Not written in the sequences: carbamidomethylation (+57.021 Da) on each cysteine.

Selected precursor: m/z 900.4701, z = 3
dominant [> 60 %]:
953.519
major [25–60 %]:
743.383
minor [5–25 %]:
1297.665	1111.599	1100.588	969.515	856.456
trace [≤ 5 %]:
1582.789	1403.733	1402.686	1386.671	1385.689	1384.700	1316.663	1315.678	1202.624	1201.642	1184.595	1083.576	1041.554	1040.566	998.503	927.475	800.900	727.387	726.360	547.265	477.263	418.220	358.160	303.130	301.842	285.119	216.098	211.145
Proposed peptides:
1) IN[Deamidated]ELKQEIAAWSNTFPLPVEGWR: high, 95%
Intensity explained: 92%
From protein: Serine hydroxymethyltransferase (SMACR_03713, A0A8S9A4H1)
Protein's organism: Sordaria macrospora
Fragment matches: 953.519 [y8], 743.383 [y6], 1100.588 [y9], 1111.599 [b10], 856.456 [b7], 1297.665 [b11], 969.515 [b8], 418.220 [y3], 1201.642 [y10], 1040.566 [b9], 285.119 [int SNT-H2O], 211.145 [int PL], 1315.678 [y11], 1402.686 [y12], 547.265 [y4], 358.160 [b3], 1385.689 [y12-NH3], 1582.789 [b14-NH3], 477.263 [y8^2+], 1384.700 [b12], 726.360 [y6-NH3], 303.130 [int SNT], 216.098 [int NT], 727.387 [b6], 1184.595 [y10-NH3], 1083.576 [y9-NH3]

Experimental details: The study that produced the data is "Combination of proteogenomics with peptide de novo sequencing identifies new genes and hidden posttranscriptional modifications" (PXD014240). Sampled organism(s): Sordaria macrospora. Protease used: trypsin.